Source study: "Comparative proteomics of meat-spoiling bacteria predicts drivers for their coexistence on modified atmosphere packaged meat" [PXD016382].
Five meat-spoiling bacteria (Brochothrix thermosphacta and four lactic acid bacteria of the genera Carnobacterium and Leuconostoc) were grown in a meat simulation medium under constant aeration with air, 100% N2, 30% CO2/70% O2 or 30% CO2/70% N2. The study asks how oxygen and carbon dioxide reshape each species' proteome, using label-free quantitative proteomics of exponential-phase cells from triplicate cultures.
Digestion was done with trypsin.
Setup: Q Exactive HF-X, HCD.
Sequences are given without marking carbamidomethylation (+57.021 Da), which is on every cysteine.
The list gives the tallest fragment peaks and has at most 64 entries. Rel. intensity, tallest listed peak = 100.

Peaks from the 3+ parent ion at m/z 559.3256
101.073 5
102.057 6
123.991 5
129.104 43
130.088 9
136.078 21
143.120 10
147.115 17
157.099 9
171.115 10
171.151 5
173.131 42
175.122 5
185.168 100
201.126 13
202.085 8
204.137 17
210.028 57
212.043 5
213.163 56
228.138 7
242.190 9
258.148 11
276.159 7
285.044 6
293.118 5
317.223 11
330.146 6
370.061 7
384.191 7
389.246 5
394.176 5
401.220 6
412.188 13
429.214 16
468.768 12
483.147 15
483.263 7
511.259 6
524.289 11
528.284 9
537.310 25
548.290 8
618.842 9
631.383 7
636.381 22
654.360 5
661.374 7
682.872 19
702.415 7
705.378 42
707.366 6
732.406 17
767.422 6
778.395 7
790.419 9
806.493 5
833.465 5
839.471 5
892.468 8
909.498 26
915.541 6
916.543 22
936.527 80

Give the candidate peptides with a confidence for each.
LVVGASNVPHAEILEK
Match confidence: almost certain

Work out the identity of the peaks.
185.168,a(2)+
936.527,y(8)+
213.163,b(2)+
129.104,y(1)-H2O+
682.872,y(13)++
732.406,y(14)++
147.115,y(1)+
468.768,y(8)++
258.148,y(2)-H2O+
618.842,y(11)++
130.088,y(1)-NH3+
548.290,PHAEI internal
276.159,y(2)+
228.138,VGA internal
661.374,PHAEIL internal
702.415,y(6)+
330.146,GASN internal
102.057,imm E
389.246,y(3)+
839.471,y(7)+
654.360,y(12)++

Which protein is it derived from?
Lipoprotein (metQ, A0A1D2LEG8, Brochothrix thermosphacta), residues 32 to 47.

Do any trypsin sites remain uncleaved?
No site was missed.

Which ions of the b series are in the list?
b2.